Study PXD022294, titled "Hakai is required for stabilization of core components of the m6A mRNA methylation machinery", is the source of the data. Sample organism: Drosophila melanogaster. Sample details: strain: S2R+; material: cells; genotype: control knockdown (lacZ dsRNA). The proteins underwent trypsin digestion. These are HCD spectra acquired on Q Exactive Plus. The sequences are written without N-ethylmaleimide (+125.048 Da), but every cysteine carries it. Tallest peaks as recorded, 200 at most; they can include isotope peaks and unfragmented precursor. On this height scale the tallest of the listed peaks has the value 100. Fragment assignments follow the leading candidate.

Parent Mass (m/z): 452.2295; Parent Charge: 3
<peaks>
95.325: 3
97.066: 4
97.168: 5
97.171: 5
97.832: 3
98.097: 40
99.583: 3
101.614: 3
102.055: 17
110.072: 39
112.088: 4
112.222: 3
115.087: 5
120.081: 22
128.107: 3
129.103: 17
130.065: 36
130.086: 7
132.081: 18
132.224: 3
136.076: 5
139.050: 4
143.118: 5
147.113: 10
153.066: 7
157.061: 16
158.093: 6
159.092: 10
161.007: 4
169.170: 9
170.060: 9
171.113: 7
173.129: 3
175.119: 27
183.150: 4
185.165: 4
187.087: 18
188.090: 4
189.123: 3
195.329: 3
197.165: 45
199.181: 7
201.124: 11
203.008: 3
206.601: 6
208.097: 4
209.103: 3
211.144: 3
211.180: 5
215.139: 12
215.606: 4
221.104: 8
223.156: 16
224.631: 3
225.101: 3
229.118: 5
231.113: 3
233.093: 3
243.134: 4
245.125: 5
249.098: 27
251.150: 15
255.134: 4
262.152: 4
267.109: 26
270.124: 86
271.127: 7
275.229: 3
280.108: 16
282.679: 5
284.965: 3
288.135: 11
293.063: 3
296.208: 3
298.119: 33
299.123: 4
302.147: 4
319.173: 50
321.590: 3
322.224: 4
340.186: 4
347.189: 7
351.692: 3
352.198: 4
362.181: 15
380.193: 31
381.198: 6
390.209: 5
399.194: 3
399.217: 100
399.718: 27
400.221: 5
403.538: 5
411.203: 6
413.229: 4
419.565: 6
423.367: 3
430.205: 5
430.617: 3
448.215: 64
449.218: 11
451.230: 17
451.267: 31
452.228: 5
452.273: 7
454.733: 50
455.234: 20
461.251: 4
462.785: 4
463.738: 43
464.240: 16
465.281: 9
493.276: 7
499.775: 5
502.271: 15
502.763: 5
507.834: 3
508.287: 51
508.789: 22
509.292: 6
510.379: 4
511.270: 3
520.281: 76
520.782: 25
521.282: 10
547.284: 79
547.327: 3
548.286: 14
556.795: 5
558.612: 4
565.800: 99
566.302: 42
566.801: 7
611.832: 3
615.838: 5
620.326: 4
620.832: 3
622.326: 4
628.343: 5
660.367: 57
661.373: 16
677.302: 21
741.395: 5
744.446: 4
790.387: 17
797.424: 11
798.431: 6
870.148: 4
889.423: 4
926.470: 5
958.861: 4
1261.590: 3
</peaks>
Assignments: 399.217: y7++; 547.284: y5; 520.281: y9++; 448.215: y4; 660.367: y6; 319.173: y3; 454.733: y8-H2O++; 463.738: y8++; 110.072: immonium H; 298.119: b2-H2O; 380.193: internal-LEH; 399.718: y7++ 13C; 175.119: y1; 249.098: internal-EH-H2O; 267.109: internal-EH; 520.782: y9++ 13C; 677.302: b5-H2O; 455.234: y8-H2O++ 13C; 102.055: a1; 790.387: b6-H2O; 464.240: y8++ 13C; 223.156: internal-HI-CO; 661.373: y6 13C; 251.150: internal-HI; 362.181: internal-LEH-H2O; 548.286: y5 13C; 215.139: internal-LE-CO; 288.135: a2; 201.124: internal-VE-CO; 449.218: y4 13C; 797.424: y7; 159.092: immonium W; 521.282: y9++ 13C2; 493.276: internal-LEHI; 347.189: y9+++; 158.093: y1-NH3; 411.203: b3-H2O; 381.198: internal-LEH 13C; 798.431: y7 13C; 400.221: y7++ 13C2; 452.228: parent+++; 390.209: y7-H2O++; 229.118: internal-VE; 430.205: y4-H2O; 926.470: y8; 245.125: y2-NH3; 299.123: b2-H2O 13C; 112.088: immonium R-NH3; 262.152: y2; 215.606: y4-H2O++; 243.134: internal-LE; 302.147: y3-NH3; 511.270: y9-H2O++
Proposed sequence: EWLEHIVEGSR [0.99]
Formula: C60H91N17O19
Precursor error: -0.8 ppm
Matched intensity: 54%
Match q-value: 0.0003
Order taken from the database: E1-W2